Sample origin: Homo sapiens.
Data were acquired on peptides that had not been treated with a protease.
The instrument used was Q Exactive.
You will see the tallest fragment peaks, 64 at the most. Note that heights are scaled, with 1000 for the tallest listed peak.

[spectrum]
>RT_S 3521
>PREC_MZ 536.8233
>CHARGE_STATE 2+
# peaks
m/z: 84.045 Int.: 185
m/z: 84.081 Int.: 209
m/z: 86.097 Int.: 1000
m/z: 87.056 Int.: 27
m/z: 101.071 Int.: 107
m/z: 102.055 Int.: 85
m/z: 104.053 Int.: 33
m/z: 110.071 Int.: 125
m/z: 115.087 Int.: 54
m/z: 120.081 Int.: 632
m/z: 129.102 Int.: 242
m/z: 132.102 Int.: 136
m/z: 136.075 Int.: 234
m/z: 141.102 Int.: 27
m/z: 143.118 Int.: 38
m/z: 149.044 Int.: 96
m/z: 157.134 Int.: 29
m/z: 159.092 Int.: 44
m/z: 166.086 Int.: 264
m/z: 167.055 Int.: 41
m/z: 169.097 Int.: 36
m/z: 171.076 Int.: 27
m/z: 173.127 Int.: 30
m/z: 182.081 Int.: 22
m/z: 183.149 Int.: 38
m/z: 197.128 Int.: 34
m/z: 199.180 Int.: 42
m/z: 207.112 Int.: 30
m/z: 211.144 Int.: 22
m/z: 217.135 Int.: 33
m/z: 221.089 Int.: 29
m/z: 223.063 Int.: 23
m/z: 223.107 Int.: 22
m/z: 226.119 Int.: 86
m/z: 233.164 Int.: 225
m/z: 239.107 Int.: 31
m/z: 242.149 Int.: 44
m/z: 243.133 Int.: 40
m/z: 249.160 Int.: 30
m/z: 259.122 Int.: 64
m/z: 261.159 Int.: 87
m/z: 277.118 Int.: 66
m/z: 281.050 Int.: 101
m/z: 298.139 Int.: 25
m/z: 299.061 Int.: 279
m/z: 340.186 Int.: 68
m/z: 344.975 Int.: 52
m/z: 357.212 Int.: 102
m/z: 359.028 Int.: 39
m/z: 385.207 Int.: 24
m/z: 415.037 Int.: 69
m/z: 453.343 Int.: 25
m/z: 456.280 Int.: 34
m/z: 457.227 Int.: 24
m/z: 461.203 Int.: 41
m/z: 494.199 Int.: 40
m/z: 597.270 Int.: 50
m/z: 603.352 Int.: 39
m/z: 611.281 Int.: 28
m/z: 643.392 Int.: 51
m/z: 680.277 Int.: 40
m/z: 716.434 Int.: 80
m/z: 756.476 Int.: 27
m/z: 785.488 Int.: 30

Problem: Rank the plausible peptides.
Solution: LFVKDLPQI 0.95

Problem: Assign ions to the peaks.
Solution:
- 86.10: immonium L/I
- 120.08: immonium F
- 233.16: a2
- 84.08: immonium K-NH3
- 84.05: immonium Q-NH3
- 132.10: y1
- 101.07: immonium Q
- 357.21: y3
- 261.16: b2
- 226.12: internal PQ
- 716.43: b6
- 340.19: y3-NH3
- 242.15: y2-H2O
- 243.13: y2-NH3
- 603.35: b5
- 183.15: internal LP-CO
- 456.28: internal VKDL
- 211.14: internal LP

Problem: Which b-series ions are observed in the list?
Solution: b2, b5 and b6.